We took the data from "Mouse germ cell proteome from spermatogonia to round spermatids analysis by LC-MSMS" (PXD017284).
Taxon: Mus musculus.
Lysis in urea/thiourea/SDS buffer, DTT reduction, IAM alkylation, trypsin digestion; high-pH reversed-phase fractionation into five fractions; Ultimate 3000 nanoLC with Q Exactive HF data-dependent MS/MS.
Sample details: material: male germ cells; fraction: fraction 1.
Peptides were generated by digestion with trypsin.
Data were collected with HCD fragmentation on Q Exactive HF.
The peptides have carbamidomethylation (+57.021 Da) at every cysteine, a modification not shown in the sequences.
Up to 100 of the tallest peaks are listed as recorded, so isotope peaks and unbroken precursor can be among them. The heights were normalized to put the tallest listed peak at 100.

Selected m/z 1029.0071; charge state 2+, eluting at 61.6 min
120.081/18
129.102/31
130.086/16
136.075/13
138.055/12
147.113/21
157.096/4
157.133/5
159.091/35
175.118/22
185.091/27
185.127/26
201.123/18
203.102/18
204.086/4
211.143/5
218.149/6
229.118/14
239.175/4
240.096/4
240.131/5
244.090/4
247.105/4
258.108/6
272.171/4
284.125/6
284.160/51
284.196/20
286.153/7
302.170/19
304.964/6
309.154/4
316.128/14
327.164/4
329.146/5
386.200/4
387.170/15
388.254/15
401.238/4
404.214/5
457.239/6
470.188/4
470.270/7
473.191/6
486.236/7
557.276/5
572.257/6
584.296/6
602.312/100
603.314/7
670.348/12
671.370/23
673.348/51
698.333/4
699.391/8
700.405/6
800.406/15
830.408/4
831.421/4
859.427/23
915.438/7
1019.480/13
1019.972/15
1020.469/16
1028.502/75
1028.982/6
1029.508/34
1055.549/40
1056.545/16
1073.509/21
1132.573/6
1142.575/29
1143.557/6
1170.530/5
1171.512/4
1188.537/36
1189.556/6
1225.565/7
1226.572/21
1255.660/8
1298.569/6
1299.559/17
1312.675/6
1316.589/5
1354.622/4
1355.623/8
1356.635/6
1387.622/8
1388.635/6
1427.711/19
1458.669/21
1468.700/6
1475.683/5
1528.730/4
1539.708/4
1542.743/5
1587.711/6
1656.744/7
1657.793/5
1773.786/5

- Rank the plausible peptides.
    TTVVNDN(deam)GLSPVWAPTQEK: secure, 99%

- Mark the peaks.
  y1 at 147.11; y3 at 404.21; y5 at 602.31; y6 at 673.35; y7 at 859.43; y9 at 1055.55; y10 at 1142.58; y11 at 1255.66; y12 at 1312.68; y13 at 1427.71; y14 at 1542.74; b2 at 203.10; b3 at 302.17; b4 at 401.24; b9 at 915.44; y1-18 at 129.10; y1-17 at 130.09; y3-18 at 386.20; y5-18 at 584.30; b2-18 at 185.09; b3-18 at 284.16; internal TV at 201.12; internal QE-18 at 240.10; internal QE at 258.11; internal VW at 286.15; internal PTQ-18 at 309.15; internal PTQ at 327.16; internal VND at 329.15; immonium W at 159.09; y5 isotope at 603.31; y9 isotope at 1056.55

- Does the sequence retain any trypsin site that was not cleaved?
  There are none.

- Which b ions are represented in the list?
  b2, b3, b4 and b9.

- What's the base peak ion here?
  m/z 602.312, ion y5, the last 5 residues (PTQEK), charge 1+.